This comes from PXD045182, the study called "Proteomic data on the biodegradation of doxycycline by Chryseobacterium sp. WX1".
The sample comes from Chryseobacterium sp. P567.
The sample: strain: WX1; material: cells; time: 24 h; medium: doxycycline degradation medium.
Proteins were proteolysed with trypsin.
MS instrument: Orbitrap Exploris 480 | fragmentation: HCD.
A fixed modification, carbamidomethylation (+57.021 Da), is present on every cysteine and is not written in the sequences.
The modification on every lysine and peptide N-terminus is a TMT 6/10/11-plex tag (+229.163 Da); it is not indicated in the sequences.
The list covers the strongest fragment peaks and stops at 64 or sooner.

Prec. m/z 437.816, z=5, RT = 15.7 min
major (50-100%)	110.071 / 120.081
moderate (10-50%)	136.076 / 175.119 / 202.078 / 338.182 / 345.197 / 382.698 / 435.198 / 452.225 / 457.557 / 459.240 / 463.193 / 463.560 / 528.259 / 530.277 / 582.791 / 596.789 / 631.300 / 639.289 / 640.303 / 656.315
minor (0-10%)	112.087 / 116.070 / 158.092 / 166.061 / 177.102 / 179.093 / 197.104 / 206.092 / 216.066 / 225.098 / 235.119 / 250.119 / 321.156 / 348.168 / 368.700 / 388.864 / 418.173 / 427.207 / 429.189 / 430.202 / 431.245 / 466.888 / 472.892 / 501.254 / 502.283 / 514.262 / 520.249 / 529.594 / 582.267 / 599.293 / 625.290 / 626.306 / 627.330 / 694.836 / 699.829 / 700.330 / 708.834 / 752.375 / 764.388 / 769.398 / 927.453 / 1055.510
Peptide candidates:
  DNAPHYQHSHIGFNYR, 99%
Formula: C95[13C]4H138N29[15N]O27; Calculated mass: 2184.0452 Da; Explained intensity: 77%; Bonds covered: 15 of 15; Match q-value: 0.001; Observed mass: 2184.044 Da; Residues the ladder does not order: none
Fragment matches: 110.071 -> imm. H, 112.087 -> imm. R-NH3, 120.081 -> imm. F, 136.076 -> imm. Y, 158.092 -> y1-NH3, 175.119 -> y1, 197.104 -> int. HS-CO, 225.098 -> int. HS, 235.119 -> int. PH, 321.156 -> y2-NH3, 338.182 -> y2, 345.197 -> b1, 382.698 -> b5++, 427.207 -> b9+++, 429.189 -> int. HYQ, 431.245 -> a2, 435.198 -> y3-NH3, 452.225 -> y3, 459.240 -> b2, 472.892 -> b10+++, 502.283 -> a3, 520.249 -> y12+++, 528.259 -> b7++, 529.594 -> b12+++, 530.277 -> b3, 582.267 -> y4-NH3, 596.789 -> b8++, 599.293 -> y4, 627.330 -> b4, 631.300 -> b9-H2O++, 639.289 -> y5-NH3, 640.303 -> b9++, 656.315 -> y5, 699.829 -> b10-H2O++, 700.330 -> b10-H2O++ isotope, 708.834 -> b10++, 752.375 -> y6-NH3, 764.388 -> b5, 769.398 -> y6, 927.453 -> b6, 1055.510 -> b7